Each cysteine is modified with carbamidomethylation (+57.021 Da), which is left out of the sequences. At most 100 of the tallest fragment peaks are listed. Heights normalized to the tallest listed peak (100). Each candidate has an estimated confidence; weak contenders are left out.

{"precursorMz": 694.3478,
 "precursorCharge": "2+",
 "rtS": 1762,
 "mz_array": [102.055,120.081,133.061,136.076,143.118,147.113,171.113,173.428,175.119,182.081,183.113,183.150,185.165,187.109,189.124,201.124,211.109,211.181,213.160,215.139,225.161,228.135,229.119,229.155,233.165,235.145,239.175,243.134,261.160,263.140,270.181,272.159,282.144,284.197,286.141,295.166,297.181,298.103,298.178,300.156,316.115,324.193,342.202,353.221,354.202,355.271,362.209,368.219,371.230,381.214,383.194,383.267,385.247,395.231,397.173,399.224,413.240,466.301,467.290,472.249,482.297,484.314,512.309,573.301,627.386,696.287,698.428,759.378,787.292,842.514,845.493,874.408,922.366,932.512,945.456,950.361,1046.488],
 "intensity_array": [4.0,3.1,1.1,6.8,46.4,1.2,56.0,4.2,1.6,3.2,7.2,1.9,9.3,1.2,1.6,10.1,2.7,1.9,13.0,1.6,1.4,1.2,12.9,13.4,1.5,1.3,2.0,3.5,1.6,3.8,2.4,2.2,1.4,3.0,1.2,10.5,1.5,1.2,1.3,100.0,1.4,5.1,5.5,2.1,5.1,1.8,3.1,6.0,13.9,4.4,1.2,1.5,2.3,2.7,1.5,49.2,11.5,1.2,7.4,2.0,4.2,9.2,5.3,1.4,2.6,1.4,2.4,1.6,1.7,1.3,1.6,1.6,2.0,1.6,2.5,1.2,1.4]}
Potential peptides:
- LDLTADWTPAER, 90%
Theoretical neutral mass: 1386.6779 Da
Precursor error: +2.2 ppm
Explained intensity: 10%
Backbone bonds with an ion: 7 of 11
Specificity: one end was not made by the enzyme
Stretches of unproven order: L1-D2, T4-A5, P9-E11
Ions assigned: 175.119 is y1, 472.249 is y4, 573.301 is y5, 759.378 is y6, 874.408 is y7, 1046.488 is y9, 229.119 is b2, 342.202 is b3, 211.109 is b2-18, 324.193 is b3-18, 201.124 is a2, 102.055 is E immonium

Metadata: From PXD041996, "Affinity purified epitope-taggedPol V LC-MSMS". Sample from Arabidopsis thaliana. The enzyme used for digestion was trypsin. Recorded with HCD fragmentation (instrument: Q Exactive).